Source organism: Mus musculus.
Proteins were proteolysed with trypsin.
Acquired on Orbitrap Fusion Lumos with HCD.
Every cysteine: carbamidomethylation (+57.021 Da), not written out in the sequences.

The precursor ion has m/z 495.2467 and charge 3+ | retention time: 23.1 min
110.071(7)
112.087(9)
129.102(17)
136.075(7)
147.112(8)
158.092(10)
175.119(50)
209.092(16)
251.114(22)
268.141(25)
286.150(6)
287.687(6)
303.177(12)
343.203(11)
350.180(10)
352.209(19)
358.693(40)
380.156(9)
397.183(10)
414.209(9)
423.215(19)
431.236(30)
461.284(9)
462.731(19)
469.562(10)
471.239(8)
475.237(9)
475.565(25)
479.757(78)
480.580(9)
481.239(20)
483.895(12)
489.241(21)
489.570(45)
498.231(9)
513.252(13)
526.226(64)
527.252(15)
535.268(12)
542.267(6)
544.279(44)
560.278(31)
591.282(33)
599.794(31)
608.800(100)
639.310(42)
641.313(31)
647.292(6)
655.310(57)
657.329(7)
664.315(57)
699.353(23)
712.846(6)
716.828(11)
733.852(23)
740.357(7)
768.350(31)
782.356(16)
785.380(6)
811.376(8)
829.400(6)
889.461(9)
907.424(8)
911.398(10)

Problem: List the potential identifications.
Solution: [-17.0265]-QREELEREQQR (0.99)

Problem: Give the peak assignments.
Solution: 175.119 [y1]; 303.177 [y2]; 431.236 [y3]; 560.278 [y4]; 358.693 [y5(2+)]; 423.215 [y6(2+)]; 479.757 [y7(2+)]; 544.279 [y8(2+)]; 608.800 [y9(2+)]; 268.141 [b2]; 397.183 [b3]; 526.226 [b4]; 639.310 [b5]; 768.350 [b6]; 462.731 [b7(2+)]; 527.252 [b8(2+)]; 591.282 [b9(2+)]; 655.310 [b10(2+)]; 158.092 [y1-NH3]; 286.150 [y2-NH3]; 414.209 [y3-NH3]; 542.267 [y4-H2O]; 699.353 [y5-NH3]; 350.180 [y5-NH3(2+)]; 471.239 [y7-NH3(2+)]; 535.268 [y8-H2O(2+)]; 599.794 [y9-H2O(2+)]; 251.114 [b2-NH3]; 380.156 [b3-NH3]; 907.424 [b7-NH3]; 498.231 [a4]; 740.357 [a6]; 489.241 [precursor-H2O(3+)]; 489.570 [precursor-NH3(3+)]; 112.087 [immonium R-NH3]

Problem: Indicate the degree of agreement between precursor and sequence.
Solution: The expected m/z is 495.2464, making the error +0.5 ppm.

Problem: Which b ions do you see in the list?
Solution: b2, b3, b4, b5, b6, b7, b8, b9 and b10.

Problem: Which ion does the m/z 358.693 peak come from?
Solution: m/z 358.693 = y5(2+); the last 5 residues (REQQR), charge 2+.

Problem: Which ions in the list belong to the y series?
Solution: y1, y2, y3, y4, y5, y6, y7, y8 and y9.